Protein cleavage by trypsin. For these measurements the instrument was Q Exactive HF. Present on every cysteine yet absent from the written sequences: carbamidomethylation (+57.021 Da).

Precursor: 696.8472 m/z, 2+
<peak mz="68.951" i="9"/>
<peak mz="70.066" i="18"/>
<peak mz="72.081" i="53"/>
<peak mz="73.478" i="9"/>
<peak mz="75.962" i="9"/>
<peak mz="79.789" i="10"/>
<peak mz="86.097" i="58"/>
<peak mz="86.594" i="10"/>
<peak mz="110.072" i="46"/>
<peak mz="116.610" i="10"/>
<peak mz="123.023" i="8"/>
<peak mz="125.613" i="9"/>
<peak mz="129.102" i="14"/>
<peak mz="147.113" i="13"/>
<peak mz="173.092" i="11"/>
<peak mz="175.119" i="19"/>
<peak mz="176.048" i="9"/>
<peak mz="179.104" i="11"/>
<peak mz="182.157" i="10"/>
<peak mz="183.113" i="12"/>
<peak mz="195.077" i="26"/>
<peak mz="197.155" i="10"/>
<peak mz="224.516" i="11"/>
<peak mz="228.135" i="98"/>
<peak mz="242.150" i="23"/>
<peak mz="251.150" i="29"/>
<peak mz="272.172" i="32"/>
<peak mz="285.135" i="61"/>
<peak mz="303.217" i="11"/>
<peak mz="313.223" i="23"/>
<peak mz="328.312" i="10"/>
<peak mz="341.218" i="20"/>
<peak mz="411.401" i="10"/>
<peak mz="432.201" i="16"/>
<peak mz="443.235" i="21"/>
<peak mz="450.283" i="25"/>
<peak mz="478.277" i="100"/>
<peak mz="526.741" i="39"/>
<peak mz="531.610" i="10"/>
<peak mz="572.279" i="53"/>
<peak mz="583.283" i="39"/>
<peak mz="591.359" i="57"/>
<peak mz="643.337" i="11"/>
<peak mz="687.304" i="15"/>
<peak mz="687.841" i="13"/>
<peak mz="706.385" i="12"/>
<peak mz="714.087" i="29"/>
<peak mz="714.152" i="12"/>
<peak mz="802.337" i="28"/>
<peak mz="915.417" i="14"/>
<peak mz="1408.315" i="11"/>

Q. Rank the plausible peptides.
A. AGVLHIDDEGNPR, probability 0.99

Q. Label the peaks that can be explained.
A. y1 +R (175.12) | y2 +P (272.17) | y4 +GN (443.24) | y5 +E (572.28) | y6 +D (687.30) | y7 +D (802.34) | y8 +I (915.42) | y9++ +H (526.74) | y10++ +L (583.28) | b3 +AGV (228.14) | b4 +L (341.22) | b5 +H (478.28) | b6 +I (591.36) | b7 +D (706.39) | a4 (313.22) | a5 (450.28) | p-H2O++ (687.84) | int(LH) (251.15) | imm P (70.07) | imm V (72.08) | imm L/I (86.10) | imm H (110.07)